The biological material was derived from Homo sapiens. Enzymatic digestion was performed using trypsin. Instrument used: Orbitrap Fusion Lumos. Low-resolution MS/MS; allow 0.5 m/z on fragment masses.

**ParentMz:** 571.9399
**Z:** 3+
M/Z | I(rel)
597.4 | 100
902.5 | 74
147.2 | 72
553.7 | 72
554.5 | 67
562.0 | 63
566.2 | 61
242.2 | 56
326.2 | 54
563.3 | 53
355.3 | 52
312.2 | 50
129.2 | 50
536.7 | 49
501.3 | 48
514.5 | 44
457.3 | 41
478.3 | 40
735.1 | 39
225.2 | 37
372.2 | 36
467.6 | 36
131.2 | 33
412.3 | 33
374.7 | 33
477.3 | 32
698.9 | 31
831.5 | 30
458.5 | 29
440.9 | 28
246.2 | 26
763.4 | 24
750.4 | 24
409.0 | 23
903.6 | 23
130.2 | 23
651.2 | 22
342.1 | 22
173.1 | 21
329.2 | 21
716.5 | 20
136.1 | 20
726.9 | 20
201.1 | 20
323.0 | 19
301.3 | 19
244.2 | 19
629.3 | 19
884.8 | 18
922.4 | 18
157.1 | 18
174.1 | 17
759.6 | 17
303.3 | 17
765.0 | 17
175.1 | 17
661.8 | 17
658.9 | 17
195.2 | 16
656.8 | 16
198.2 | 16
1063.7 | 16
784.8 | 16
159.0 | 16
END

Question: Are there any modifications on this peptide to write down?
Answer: No.

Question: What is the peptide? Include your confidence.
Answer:
  RGQDGHGDQGNAFAGVK	firm

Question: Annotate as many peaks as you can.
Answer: 129.2 (a(1) or y(1)-H2O), 147.2 (y(1)), 246.2 (y(2)), 303.3 (y(3)), 326.2 (b(6)++), 412.3 (b(8)++), 457.3 (b(4)), 501.3 (y(15)+++), 514.5 (b(5)), 562.0 (b(11)++), 566.2 (precursor-H2O+++), 597.4 (b(12)++), 629.3 (y(13)++), 651.2 (b(6)), 735.1 (b(15)++), 763.4 (y(8)), 784.8 (b(16)++), 1063.7 (y(11))

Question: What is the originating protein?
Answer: Keratinocyte proline-rich protein (KPRP, Q5T749), residues 555 to 571.

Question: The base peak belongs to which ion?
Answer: m/z 597.4, ion b(12)++, the first 12 residues (RGQDGHGDQGNA), charge 2+.

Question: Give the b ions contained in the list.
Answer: b4, b5, b6, b8, b11, b12, b15 and b16.

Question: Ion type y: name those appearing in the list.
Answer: y1, y2, y3, y8, y11, y13 and y15.